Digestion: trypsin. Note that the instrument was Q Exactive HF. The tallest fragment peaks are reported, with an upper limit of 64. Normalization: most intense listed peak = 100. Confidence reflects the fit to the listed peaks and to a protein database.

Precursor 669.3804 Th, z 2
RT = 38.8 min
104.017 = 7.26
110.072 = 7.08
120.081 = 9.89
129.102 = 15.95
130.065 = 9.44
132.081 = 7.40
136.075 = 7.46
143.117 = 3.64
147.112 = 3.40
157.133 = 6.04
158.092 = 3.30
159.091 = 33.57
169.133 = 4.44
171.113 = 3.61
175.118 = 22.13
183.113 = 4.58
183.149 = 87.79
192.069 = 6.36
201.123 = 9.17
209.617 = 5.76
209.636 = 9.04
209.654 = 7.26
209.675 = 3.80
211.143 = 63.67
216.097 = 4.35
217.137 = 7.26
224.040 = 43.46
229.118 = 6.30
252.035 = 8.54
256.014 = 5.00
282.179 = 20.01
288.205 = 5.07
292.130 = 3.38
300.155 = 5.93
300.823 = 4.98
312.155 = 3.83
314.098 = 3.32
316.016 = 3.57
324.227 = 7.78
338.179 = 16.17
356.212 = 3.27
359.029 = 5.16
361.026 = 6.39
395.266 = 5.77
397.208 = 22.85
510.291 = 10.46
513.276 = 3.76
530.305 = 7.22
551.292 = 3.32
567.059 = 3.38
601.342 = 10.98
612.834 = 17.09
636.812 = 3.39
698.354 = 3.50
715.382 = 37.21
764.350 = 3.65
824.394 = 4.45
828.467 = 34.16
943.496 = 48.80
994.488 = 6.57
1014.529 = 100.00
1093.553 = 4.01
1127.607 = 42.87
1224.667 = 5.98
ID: LPIADINAQNLR
ID confidence: 99%
Modified residues: none; Chemical formula: C58H100N18O18; Calculated monoisotopic mass: 1336.7463 Da; Backbone bonds with an ion: 10 of 11; Observed mass: 1336.746 Da; Stretches of unproven order: Q9-N10
What each peak is: y9 = 1014.529 | a2 = 183.149 | b2 = 211.143 | y8 = 943.496 | y10 = 1127.607 | y6 = 715.382 | y7 = 828.467 | PIAD internal = 397.208 | y1 = 175.118 | PIA internal = 282.179 | y11^2 = 612.834 | y5 = 601.342 | b5 = 510.291 | DI-28 internal = 201.123 | b3 = 324.227 | y4 = 530.305 | DI internal = 229.118 | y11 = 1224.667 | IAD internal = 300.155 | b4 = 395.266 | y2 = 288.205 | y4-17 = 513.276 | y6-17 = 698.354 | y1-17 = 158.092